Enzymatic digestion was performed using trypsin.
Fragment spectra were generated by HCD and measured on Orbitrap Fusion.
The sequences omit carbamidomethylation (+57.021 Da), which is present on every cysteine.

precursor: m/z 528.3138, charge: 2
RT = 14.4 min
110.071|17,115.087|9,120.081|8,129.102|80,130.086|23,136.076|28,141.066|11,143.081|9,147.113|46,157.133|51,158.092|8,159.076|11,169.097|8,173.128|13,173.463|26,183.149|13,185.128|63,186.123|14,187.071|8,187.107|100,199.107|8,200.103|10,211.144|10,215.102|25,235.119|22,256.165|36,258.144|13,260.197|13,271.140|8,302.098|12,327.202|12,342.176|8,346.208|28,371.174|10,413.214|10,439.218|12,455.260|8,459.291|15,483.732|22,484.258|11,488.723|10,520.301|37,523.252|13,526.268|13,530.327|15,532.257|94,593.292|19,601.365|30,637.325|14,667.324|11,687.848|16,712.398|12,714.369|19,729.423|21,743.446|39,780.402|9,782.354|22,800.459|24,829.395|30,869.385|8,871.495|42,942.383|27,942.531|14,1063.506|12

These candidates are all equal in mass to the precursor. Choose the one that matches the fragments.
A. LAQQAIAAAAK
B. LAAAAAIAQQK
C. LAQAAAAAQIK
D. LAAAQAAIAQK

Result: D, LAAAQAAIAQK. How many b and y ions match? 5 for A, 8 for B, 10 for C and 13 for D.

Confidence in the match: very high
Peak assignments: y1-H2O at 129.10; y1-NH3 at 130.09; y1 at 147.11; a2 at 157.13; b2 at 185.13; b3 at 256.17; y2-NH3 at 258.14; internal-AAQ at 271.14; b4 at 327.20; internal-AAAQ at 342.18; y3 at 346.21; b5 at 455.26; y4 at 459.29; y5 at 530.33; y6 at 601.37; y7-NH3 at 712.40; y7 at 729.42; y8 at 800.46; y9 at 871.50; y10 at 942.53